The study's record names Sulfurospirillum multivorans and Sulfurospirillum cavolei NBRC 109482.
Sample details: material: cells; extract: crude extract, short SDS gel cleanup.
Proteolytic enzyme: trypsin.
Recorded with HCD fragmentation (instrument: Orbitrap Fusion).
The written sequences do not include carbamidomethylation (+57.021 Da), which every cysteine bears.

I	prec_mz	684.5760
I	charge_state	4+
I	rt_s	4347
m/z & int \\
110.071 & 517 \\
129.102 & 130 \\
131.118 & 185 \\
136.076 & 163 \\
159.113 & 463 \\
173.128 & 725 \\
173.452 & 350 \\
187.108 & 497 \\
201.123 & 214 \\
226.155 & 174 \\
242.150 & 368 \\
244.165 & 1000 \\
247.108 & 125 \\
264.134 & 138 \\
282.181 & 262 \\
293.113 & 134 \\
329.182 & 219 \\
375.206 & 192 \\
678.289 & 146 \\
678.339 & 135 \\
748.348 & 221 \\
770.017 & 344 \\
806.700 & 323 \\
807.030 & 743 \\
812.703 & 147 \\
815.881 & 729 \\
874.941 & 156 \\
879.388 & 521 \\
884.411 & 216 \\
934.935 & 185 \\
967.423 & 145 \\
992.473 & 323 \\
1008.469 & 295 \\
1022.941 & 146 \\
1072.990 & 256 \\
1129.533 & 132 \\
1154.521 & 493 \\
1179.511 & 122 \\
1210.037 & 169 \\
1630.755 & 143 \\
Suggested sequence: VSIQYEFTHPFEQHLMNMQMPK
Reliability: 99%
Formula: C123H183N31O34S3; Precursor mass error: +1.6 ppm; Matched intensity: 77%; Cleavages seen: 14 of 21; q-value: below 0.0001; Protein match: Periplasmic component of nickel/cobalt ECF transporter, NikK (SMUL_1631, A0AA86AMC1); Protein's organism: Sulfurospirillum multivorans; Observed mass: 2734.275 Da
Peak labels:
110.071  Imm-H
129.102  y1-H2O
136.076  Imm-Y
159.113  a2
173.128  int(SI-CO)
187.108  b2
201.123  int(SI)
226.155  y2-H2O
242.150  int(IQ)
244.165  y2
282.181  b3-H2O
293.113  int(YE)
329.182  int(SIQ)
375.206  y3
748.348  y6
770.017  y18+++
812.703  y19+++
815.881  y13++
879.388  y7
884.411  y14++
934.935  y15++
992.473  y8
1008.469  y16++
1072.990  y17++
1129.533  y9
1154.521  y18++
1210.037  y19-NH3++
1630.755  y13